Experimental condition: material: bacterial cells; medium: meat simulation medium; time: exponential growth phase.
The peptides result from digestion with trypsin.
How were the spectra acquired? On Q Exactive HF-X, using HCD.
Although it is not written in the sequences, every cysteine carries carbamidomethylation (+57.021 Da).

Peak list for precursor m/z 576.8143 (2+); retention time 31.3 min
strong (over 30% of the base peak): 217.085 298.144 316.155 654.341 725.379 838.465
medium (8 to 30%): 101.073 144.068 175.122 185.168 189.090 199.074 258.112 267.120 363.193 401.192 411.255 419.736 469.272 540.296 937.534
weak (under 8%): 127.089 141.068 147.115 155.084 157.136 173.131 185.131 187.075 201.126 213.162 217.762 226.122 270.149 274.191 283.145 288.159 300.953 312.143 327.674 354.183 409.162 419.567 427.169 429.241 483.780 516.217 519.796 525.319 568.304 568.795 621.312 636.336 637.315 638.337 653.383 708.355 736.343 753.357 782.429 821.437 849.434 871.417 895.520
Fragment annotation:
y1 147.115
y4 525.319
y5 653.383
y6 782.429
y7 895.520
y8^2+ 483.780
b2 187.075
b3 258.112
prec-NH3^2+ 568.304
Imm-Q 101.073
Best hit: ADAIEQHQLK
ID confidence: weak, 60%